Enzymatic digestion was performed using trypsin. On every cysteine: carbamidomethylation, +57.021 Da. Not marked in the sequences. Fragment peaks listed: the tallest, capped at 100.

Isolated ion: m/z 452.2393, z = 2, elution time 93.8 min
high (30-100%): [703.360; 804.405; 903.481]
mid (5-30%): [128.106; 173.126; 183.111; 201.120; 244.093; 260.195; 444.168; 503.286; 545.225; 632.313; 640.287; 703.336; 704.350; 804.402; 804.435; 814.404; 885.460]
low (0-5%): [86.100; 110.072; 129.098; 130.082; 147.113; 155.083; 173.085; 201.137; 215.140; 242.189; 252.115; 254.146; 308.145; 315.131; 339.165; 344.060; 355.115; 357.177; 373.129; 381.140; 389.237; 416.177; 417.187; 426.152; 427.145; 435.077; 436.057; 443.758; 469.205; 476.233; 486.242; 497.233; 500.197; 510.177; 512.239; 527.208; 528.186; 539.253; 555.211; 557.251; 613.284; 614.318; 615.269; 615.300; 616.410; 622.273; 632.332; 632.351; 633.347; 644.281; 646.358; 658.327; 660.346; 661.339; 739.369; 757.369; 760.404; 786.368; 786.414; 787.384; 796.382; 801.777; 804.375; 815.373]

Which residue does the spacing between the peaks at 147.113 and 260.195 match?
The separation is 113.082, consistent with leucine or isoleucine (L/I) at residue mass 113.084.

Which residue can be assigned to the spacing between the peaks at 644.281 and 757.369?
The match is leucine or isoleucine (L/I): gap 113.088, residue mass 113.084.

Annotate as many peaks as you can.
mz,ion
147.113,y1
260.195,y2
389.237,y3
503.286,y4
632.332,y5
703.360,y6
804.405,y7
201.120,b2
644.281,b6
757.369,b7
614.318,y5-H2O
615.300,y5-NH3
786.414,y7-H2O
787.384,y7-NH3
183.111,b2-H2O
254.146,b3-H2O
497.233,b5-H2O
739.369,b7-H2O
173.126,a2
244.093,int EN
315.131,int AEN
339.165,int NEI-H2O
357.177,int NEI
416.177,int TAEN
444.168,int AENE

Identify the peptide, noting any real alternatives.
VTAENEIK
Match probability: 99%
Runners-up: none

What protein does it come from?
Sec-independent protein translocase protein TatB (tatB, O25700, Helicobacter pylori), residues 90 to 97.

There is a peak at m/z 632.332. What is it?
You are looking at y5 at m/z 632.332, which corresponds to the last 5 residues (ENEIK), charge 1+.